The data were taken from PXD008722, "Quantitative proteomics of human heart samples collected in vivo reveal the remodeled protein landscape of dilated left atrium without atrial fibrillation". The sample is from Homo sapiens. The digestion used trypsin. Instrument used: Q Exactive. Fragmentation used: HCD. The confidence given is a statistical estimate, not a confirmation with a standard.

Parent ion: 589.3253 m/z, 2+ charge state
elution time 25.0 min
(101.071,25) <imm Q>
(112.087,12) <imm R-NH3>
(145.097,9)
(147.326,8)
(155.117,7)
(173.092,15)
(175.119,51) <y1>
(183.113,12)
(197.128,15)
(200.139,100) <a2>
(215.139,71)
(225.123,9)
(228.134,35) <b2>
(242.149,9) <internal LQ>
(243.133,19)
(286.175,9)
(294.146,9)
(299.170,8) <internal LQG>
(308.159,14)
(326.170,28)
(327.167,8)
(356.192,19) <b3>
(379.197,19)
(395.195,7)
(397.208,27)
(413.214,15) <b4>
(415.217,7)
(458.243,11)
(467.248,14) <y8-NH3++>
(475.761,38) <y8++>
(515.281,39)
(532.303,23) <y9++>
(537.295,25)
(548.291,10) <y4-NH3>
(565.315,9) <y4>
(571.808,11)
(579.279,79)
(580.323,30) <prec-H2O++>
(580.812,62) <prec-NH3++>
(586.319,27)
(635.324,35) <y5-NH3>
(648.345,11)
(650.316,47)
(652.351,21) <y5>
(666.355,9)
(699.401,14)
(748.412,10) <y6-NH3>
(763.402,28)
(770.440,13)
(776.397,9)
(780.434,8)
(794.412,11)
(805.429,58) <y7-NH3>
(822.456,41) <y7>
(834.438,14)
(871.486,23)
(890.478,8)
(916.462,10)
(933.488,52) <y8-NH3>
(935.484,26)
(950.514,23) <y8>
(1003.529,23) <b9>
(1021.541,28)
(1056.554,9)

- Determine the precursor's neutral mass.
  It comes to 1176.636 Da, via (m/z − 1.00728) × 2.

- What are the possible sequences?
  NLQGISSFRR (prob. 0.99)

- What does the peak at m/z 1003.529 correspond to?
  At m/z 1003.529 the ion is b9, which denotes the first 9 residues (NLQGISSFR), charge 1+.

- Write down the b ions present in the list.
  b2, b3, b4 and b9.

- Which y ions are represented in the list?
  y1, y4, y5, y7, y8 and y9.